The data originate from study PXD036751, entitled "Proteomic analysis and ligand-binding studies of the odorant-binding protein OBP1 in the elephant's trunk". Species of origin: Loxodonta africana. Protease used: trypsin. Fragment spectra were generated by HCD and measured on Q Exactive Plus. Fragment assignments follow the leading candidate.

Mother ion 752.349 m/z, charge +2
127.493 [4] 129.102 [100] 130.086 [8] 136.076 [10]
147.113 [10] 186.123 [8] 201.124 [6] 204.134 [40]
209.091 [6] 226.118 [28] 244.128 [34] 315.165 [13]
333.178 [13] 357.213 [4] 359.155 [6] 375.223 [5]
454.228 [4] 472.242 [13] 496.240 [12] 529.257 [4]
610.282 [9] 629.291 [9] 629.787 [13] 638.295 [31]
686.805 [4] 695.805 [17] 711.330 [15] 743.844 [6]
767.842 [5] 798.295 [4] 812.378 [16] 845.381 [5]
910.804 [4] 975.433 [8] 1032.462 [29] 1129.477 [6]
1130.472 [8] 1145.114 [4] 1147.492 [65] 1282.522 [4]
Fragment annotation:
129.102	y1-H2O+
130.086	y1-NH3+
136.076	imm(Y)
147.113	y1+
186.123	y2-H2O+
201.124	a2+
204.134	y2+
244.128	internal DK
315.165	y3-H2O+
333.178	y3+
357.213	b3+
359.155	internal DKN[Deamidated]
454.228	b4-H2O+
472.242	b4+
496.240	y4+
529.257	b5+
610.282	y5+
629.291	y11-H2O++
629.787	y11-NH3++
638.295	y11++
686.805	y12-H2O++
695.805	y12++
711.330	y6+
743.844	precursor-NH3++
812.378	y7+
975.433	y8+
1032.462	y9+
1129.477	y10-H2O+
1130.472	y10-NH3+
1147.492	y10+
Plausible peptides:
* IDKN[Deamidated]GYTTNYEGK (prob. 99%)
Monoisotopic mass: 1502.6889 Da | Explained intensity: 88% | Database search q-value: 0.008 | Residues the ladder does not order: none